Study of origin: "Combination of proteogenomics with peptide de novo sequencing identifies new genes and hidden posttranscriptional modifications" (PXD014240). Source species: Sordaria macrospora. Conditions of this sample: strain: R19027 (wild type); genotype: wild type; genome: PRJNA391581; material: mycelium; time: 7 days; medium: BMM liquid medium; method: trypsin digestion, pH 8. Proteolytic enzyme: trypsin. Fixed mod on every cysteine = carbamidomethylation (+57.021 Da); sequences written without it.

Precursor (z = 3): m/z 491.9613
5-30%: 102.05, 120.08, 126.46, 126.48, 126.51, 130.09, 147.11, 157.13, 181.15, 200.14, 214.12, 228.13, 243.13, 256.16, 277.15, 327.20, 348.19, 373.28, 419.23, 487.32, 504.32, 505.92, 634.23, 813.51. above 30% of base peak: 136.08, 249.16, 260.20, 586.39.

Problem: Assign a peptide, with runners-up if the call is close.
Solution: YLAALENIVNILK
Reliability: 0.99

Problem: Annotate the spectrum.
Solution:
imm. E 102.05
y1-NH3 130.09
imm. Y 136.08
y1 147.11
int(NI-CO) 200.14
int(VN) 214.12
int(NI) 228.13
int(LE) 243.13
a2 249.16
int(LAA) 256.16
y2 260.20
b2 277.15
int(NIV) 327.20
b3 348.19
y3 373.28
b4 419.23
y4 487.32
y5 586.39